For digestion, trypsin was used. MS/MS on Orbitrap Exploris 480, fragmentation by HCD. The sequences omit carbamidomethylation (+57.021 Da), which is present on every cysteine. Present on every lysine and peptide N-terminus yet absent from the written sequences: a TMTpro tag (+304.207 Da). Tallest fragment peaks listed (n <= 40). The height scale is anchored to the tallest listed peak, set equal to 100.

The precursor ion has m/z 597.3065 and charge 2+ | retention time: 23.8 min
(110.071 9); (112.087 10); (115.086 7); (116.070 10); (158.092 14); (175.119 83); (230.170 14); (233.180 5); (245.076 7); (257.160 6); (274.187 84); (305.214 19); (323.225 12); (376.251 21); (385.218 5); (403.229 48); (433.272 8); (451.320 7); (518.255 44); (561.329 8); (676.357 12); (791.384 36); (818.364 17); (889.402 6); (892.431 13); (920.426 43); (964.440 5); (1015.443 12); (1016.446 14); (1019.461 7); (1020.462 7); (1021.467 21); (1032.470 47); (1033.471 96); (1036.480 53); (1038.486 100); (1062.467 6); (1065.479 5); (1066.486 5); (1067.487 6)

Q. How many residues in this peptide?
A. It has 8 residues.

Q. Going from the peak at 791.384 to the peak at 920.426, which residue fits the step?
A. Difference 129.042, in line with glutamate (E) (residue mass 129.043).

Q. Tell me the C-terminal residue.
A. That is arginine (R).

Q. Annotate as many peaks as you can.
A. 175.119 = y1 | 274.187 = y2 | 403.229 = y3 | 518.255 = y4 | 818.364 = y7 | 376.251 = b1 | 433.272 = b2 | 561.329 = b3 | 676.357 = b4 | 791.384 = b5 | 920.426 = b6 | 158.092 = y1-NH3 | 257.160 = y2-NH3 | 385.218 = y3-H2O | 892.431 = a6 | 245.076 = int. DE | 112.087 = imm R-NH3 | 305.214 = intact tag

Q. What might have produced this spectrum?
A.
#1 AGQDDEVR, 99%

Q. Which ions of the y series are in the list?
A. y1, y2, y3, y4 and y7.

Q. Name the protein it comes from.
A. GA-binding protein subunit beta-1 (GABPB1, Q06547), residues 16 to 23.

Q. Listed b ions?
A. b1, b2, b3, b4, b5 and b6.

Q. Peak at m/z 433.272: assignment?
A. Peak at m/z 433.272, assigned b2: the first 2 residues (AG), charge 1+.